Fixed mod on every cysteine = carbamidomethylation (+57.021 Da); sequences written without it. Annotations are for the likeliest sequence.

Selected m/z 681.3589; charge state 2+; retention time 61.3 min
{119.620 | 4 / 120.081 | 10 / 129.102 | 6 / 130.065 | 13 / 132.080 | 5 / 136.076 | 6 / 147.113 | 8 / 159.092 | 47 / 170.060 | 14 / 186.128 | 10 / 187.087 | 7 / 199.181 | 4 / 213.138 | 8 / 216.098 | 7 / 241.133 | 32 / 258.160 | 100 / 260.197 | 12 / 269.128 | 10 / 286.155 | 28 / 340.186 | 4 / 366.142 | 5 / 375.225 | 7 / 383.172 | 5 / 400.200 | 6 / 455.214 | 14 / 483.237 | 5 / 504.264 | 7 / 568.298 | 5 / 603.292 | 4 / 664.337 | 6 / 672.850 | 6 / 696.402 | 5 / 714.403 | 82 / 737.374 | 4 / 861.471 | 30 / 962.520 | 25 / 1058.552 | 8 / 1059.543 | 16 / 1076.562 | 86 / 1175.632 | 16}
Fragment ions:
147.113 → y1 +K
260.197 → y2 +L
375.225 → y3 +D
504.264 → y4 +E
714.403 → y6 +PL
861.471 → y7 +F
962.520 → y8 +T
1076.562 → y9 +N
1175.632 → y10 +V
286.155 → b2 +WV
400.200 → b3 +N
129.102 → y1-H2O
1058.552 → y9-H2O
1059.543 → y9-NH3
383.172 → b3-NH3
483.237 → b4-H2O
258.160 → a2
672.850 → precursor-NH3++
216.098 → int NT
340.186 → int PLE
455.214 → int PLED
568.298 → int PLEDL
120.081 → Imm-F
159.092 → Imm-W
ID: WVNTFPLEDLK - 0.99
Formula: C65H96N14O18
Precursor mass error: +0.4 ppm
Order not shown by the fragments: P6-L7

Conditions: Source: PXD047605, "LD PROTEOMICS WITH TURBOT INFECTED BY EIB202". The sample is from Scophthalmus maximus. Sample details: material: liver lipid droplets; time: 48 hours post-injection; treatment: PBS injection (control). Protein digestion was performed with trypsin. The mass spectrometer used was Q Exactive HF, with HCD as the fragmentation method.